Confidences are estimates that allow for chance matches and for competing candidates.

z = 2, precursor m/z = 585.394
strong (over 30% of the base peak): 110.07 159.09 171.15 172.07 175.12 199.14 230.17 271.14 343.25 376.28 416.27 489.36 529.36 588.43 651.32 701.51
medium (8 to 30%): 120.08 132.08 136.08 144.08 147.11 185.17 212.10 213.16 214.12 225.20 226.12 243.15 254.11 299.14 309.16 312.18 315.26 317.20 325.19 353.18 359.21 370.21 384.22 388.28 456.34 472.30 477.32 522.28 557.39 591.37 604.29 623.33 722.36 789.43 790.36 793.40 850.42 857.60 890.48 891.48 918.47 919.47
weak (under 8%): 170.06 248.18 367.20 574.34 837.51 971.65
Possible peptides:
* VVNGVLVIK[TMT6plex], probability 99%
Formula: C52[13C]4H101N12[15N]O13
Bonds covered: 7 of 8
Taxon: Drosophila melanogaster
Measured neutral mass: 1168.773 Da
Residues whose order the peaks leave open: none
Peak annotations: a2 = 171.15, b2 = 199.14, tag ion = 230.17, internal VNG = 271.14, b4-NH3 = 353.18, b4 = 370.21, y1 = 376.28, internal NGVL = 384.22, y2 = 489.36, y3 = 588.43, y4 = 701.51, y6 = 857.60, y7 = 971.65

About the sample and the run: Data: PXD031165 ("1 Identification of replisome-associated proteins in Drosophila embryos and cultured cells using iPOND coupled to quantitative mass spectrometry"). In terms of species, the sample is from Drosophila melanogaster. Sample details: extract: iPOND streptavidin pull-down of EdU-labelled nascent chromatin; multiplexed conditions: EdU pulse and thymidine chase replicates. Proteolytic enzyme: trypsin. The fragments were produced by HCD.